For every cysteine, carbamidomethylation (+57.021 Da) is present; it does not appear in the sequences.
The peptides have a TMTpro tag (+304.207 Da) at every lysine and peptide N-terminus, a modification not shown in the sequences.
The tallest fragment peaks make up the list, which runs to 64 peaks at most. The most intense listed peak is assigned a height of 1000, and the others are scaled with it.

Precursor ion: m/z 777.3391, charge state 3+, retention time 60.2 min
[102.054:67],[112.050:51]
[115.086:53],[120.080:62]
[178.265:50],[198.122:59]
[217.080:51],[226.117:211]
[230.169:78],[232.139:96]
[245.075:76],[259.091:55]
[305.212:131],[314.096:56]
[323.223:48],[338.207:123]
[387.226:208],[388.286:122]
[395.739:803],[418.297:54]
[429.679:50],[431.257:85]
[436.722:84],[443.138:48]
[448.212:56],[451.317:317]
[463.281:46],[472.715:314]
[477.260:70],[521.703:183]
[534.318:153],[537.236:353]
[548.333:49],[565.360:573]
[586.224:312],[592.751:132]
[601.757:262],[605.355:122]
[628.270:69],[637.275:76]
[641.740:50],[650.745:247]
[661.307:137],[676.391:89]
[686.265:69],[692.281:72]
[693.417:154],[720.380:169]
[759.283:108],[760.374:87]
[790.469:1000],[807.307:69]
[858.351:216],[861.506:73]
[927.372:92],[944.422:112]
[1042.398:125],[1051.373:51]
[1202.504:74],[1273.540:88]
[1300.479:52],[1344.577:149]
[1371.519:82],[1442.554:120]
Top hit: GDS(ph)DVS(ph)DEEAAPQNK
Chance of being right: 0.95
Modified residues: phosphorylation on S3 and phosphorylation on S6 | Chemical formula: C77[13C]14H148N20[15N]4O42P2 | Calculated mass: 2329.0009 Da | Mass error: -2.3 ppm | Bonds covered: 8 of 14 | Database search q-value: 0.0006 | Residues whose order the peaks leave open: G1-D2, S3-D4, S6-A10
Interpreted peaks: {"451.32": "y1", "565.36": "y2", "693.42": "y3", "790.47": "y4", "395.74": "y4 2+", "861.51": "y5", "431.26": "y5 2+", "927.37": "y13 2+", "477.26": "b2", "759.28": "b4", "858.35": "b5", "548.33": "y2-NH3", "676.39": "y3-NH3", "387.23": "y4-NH3 2+", "661.31": "b4-H3PO4", "760.37": "b5-H3PO4", "1042.40": "b7-H3PO4", "1300.48": "b9-H3PO4", "1371.52": "b10-H3PO4", "1442.55": "b11-H3PO4", "198.12": "PQ-CO internal", "217.08": "DE-CO internal", "226.12": "PQ internal", "245.08": "DE internal", "259.09": "EE internal", "102.05": "imm(E)", "305.21": "whole tag"}

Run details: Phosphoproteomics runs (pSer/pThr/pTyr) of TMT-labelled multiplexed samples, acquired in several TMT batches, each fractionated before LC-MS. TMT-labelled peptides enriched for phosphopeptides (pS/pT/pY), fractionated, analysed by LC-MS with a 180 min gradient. Recorded for this sample: fraction: 1. The proteins underwent trypsin digestion. Fragmentation mode: HCD.